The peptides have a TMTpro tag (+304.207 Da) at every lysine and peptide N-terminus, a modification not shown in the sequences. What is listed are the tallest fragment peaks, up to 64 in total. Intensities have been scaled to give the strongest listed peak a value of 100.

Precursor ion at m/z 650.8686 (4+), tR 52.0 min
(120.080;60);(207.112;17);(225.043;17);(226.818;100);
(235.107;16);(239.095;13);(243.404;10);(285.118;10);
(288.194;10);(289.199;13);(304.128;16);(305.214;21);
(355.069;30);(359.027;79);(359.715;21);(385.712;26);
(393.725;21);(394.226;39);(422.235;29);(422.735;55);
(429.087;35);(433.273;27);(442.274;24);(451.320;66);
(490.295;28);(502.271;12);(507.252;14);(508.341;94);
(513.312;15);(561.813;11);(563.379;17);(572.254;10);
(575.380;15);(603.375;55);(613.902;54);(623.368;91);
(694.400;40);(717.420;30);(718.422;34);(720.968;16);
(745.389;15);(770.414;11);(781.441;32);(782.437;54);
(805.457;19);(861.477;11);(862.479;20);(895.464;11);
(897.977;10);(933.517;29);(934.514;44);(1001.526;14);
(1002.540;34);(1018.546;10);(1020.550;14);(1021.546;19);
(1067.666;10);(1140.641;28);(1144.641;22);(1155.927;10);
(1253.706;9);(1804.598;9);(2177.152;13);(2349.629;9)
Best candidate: HAEQENM[Oxidation]TLTELKK - 0.90
Modified residues: oxidation on M7
Molecular formula: C94[13C]21H193N23[15N]6O35S
Error: -0.3 ppm
Share of listed intensity explained: 16%
Backbone bonds with an ion: 8 of 13
Measured neutral mass: 2599.445 Da
Order not shown by the fragments: E3-Q4, E5-N6, T8-L9, E11-K13
Peak annotations: {"305.21": "intact tag", "385.71": "b4²⁺", "442.27": "b1", "451.32": "y1", "507.25": "b6²⁺", "513.31": "b2", "563.38": "y4²⁺", "572.25": "b7-NH3²⁺", "613.90": "y5²⁺", "720.97": "y7²⁺", "770.41": "b4"}
Looks chimeric with: QGINSGASFSADGK (3+, m/z 649.69): b2 490.30, y2 508.34, b3 603.38, y3 623.37, b4 717.42, y5 781.44, b6 861.48

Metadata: Proteins were proteolysed with trypsin. Data acquired on Orbitrap Fusion Lumos.